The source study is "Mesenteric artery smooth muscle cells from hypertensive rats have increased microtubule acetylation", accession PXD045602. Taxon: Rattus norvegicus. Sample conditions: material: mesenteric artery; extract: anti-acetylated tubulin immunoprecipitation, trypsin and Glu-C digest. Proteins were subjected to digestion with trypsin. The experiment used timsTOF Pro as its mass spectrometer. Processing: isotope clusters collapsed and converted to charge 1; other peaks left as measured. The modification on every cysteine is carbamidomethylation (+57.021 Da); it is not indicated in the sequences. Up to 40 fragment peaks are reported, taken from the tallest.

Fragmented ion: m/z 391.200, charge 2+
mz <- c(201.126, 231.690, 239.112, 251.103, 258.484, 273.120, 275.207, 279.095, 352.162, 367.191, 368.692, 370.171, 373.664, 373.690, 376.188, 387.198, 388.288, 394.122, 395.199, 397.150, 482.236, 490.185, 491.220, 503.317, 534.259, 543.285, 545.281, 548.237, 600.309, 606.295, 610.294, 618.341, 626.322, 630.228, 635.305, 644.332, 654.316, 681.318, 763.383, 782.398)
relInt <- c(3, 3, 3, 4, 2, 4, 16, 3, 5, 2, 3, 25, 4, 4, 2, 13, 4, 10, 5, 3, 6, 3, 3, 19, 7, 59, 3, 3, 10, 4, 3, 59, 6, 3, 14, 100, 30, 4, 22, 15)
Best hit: HTGVPDR (likely)
Measured neutral mass: 780.385 Da
Identified fragments:
b2	239.112
y2-17	273.120
y3-17	370.171
y3	387.198
b4	395.199
y5	543.285
y6-18	626.322
y6	644.332